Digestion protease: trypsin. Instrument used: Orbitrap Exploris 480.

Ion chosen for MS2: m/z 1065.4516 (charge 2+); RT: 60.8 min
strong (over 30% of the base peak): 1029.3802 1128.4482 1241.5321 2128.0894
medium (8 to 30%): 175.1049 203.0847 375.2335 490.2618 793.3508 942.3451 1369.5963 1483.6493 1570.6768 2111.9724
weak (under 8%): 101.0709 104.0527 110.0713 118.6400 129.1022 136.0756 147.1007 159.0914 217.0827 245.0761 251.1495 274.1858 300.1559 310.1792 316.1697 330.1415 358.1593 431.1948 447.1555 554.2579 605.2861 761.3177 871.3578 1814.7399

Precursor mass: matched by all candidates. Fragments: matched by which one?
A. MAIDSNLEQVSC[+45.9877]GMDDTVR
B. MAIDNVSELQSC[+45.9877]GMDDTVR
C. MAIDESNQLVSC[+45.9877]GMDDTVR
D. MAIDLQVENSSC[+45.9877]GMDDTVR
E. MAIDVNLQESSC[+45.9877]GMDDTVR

Final answer: C, MAIDESNQLVSC[+45.9877]GMDDTVR.

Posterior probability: 0.99
Interpreted peaks: {"y2": 274.1858, "y3": 375.2335, "y4": 490.2618, "y5": 605.2861, "y7": 793.3508, "y8": 942.3451, "y9": 1029.3802, "y10": 1128.4482, "y11": 1241.5321, "y12": 1369.5963, "y13": 1483.6493, "y14": 1570.6768, "y16": 1814.7399, "b2": 203.0847, "b3": 316.1697, "b4": 431.1948, "b7": 761.3177, "b8-H2O": 871.3578, "internal ES": 217.0827, "internal DE": 245.0761, "internal AID": 300.1559, "internal SNQ": 330.1415, "internal IDE": 358.1593, "imm(Q)": 101.0709, "imm(M)": 104.0527}